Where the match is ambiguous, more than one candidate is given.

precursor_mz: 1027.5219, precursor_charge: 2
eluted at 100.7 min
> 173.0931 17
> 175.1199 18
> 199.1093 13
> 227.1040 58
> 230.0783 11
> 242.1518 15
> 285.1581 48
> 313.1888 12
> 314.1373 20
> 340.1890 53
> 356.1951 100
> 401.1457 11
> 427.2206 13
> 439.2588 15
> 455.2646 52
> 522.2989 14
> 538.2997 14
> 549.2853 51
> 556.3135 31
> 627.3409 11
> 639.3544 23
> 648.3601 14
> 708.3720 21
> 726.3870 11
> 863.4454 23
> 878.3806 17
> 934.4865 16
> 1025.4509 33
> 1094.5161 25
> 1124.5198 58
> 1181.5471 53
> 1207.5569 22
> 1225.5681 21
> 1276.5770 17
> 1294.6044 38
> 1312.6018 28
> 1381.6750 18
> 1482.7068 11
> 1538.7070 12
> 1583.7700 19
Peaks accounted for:
b2 +ND: 230.0783
b4 +GN: 401.1457
b9: 878.3806
b10 +F: 1025.4509
b11 +V: 1124.5198
b12 +T: 1225.5681
b13 +S: 1312.6018
b15 +PE: 1538.7070
b12-18: 1207.5569
internal-SPE: 314.1373
internal-PEL: 340.1890
internal-SPEL: 427.2206
internal-PELV: 439.2588
ID: NDGNPATHAFVTSPELVTAL (confidence 90%)
Formula: C90H140N24O31; Mass error: +8.6 ppm; Matched intensity: 30%; Peptide ends: one end was not made by the enzyme; Residues the ladder does not order: N1-D2, G3-N4, P5-A9, P14-E15, L16-L20

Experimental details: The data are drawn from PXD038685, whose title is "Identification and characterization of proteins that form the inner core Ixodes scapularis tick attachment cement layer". Species listed for the study: Ixodes scapularis and Oryctolagus cuniculus. The sample: extract: urea protein extract, trypsin digest. Proteins were cut into peptides with trypsin. Source instrument: Q Exactive HF.